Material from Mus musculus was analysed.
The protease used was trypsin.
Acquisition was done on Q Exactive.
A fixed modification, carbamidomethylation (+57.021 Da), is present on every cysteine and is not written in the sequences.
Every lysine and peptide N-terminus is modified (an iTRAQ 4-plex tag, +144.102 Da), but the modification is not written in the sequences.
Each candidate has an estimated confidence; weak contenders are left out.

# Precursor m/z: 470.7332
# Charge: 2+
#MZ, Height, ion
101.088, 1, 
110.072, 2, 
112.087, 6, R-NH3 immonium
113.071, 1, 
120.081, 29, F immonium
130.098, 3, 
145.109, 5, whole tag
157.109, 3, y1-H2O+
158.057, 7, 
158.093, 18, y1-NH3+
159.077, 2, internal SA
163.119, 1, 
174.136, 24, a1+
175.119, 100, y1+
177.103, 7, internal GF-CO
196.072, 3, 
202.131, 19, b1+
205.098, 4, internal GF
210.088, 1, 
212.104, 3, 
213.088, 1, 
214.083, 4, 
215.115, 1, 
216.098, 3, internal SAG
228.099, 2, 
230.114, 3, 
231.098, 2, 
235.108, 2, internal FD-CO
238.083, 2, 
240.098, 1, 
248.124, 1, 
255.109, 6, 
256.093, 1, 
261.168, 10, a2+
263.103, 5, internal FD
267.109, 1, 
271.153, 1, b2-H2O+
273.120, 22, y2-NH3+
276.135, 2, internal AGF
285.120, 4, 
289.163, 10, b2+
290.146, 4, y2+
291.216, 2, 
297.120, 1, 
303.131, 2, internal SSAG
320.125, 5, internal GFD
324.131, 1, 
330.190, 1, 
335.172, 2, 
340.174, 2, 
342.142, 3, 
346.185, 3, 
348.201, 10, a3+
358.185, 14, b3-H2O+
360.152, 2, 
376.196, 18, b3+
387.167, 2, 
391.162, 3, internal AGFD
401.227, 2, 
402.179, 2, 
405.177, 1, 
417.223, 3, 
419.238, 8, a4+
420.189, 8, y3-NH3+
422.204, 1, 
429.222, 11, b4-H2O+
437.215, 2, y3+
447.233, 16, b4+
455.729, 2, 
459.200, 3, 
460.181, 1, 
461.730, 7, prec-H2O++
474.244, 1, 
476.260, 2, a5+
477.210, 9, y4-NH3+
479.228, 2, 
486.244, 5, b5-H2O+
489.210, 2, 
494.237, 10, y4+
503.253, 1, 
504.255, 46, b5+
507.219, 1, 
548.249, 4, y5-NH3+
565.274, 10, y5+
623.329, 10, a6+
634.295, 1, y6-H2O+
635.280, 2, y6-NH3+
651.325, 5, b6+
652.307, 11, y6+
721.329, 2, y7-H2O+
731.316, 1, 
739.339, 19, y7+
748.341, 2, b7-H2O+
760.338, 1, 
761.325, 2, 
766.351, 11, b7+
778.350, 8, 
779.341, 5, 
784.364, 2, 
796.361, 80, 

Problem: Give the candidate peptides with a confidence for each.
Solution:
#1 GSSAGFDR	high, 99%

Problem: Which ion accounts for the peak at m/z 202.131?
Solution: The peak at m/z 202.131 is the ion b1+, which here means the first residue (G), charge 1+.

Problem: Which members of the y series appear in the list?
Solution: y1, y2, y3, y4, y5, y6 and y7.